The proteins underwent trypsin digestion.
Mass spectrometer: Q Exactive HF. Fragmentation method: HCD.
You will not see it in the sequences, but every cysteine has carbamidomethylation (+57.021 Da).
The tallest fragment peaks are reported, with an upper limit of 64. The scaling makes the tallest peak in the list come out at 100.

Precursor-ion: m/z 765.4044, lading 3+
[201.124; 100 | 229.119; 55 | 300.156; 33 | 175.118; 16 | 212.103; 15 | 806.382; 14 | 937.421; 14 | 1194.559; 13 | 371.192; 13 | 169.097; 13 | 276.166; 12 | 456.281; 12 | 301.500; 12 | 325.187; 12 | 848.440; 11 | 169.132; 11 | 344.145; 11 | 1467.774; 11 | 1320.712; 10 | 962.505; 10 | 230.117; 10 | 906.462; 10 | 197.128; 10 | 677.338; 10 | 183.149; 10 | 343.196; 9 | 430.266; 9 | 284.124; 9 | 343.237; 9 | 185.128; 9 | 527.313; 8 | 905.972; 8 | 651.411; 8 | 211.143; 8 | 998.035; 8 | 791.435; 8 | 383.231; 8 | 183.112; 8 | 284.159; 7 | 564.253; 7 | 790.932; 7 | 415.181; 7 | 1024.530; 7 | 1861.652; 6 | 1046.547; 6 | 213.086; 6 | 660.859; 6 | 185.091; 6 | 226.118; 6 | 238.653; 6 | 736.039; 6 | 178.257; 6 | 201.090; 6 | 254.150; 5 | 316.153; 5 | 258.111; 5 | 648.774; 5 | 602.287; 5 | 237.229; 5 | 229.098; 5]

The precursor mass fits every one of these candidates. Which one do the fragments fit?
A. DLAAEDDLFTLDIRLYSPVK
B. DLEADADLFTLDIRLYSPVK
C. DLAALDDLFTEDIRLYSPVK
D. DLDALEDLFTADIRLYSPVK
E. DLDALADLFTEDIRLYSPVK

Answer: C, DLAALDDLFTEDIRLYSPVK. Count the b and y ions that match: 7 for A, 3 for B, 13 for C, 5 for D and 10 for E.

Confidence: 99%
Annotated peaks:
201.12  a(2)
229.12  b(2)
300.16  b(3)
371.19  b(4)
848.44  y(14)^2
169.13  internal PV-28
344.15  internal LDD
1467.77  y(12)
1320.71  y(11)
962.51  y(16)^2
197.13  internal PV
343.20  a(4)
430.27  y(4)
343.24  y(3)
185.13  internal LA
905.97  y(15)^2
998.04  y(17)^2
791.44  y(13)^2 iso1
284.16  internal SPV
790.93  y(13)^2
415.18  internal ALDD
1024.53  y(18)-18^2
660.86  y(11)^2
185.09  internal SP